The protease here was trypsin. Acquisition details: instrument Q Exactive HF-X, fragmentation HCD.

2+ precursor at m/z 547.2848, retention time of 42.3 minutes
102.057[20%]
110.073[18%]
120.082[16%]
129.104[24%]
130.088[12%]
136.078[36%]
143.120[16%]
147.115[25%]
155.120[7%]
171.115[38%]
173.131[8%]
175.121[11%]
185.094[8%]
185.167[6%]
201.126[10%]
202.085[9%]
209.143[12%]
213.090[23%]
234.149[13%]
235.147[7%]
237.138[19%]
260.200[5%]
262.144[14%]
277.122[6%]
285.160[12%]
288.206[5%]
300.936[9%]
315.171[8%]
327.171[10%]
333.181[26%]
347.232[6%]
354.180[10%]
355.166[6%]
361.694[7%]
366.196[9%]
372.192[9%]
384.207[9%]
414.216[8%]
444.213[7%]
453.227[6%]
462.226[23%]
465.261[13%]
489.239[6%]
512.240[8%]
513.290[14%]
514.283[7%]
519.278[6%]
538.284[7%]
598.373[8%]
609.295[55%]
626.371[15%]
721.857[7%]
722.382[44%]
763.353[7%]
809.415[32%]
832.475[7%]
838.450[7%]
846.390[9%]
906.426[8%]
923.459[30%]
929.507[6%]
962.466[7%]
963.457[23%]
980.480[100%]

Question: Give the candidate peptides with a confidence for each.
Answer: IGNSLFEADK - confident

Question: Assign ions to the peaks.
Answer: 147.115 = y1, 262.144 = y2, 333.181 = y3, 462.226 = y4, 609.295 = y5, 722.382 = y6, 361.694 = y6^2+, 809.415 = y7, 923.459 = y8, 980.480 = y9, 171.115 = b2, 285.160 = b3, 372.192 = b4, 129.104 = y1-H2O, 130.088 = y1-NH3, 315.171 = y3-H2O, 444.213 = y4-H2O, 906.426 = y8-NH3, 453.227 = y8-H2O^2+, 962.466 = y9-H2O, 963.457 = y9-NH3, 354.180 = b4-H2O, 355.166 = b4-NH3, 143.120 = a2, 538.284 = precursor-H2O^2+, 173.131 = int. SL-CO, 201.126 = int. SL, 202.085 = int. NS, 277.122 = int. FE, 102.057 = Imm-E, 120.082 = Imm-F

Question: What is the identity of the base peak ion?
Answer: m/z 980.480 is y9: the last 9 residues (GNSLFEADK), charge 1+.

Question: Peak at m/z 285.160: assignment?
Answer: m/z 285.160 represents b3, namely the first 3 residues (IGN), charge 1+.

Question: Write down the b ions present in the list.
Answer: b2, b3 and b4.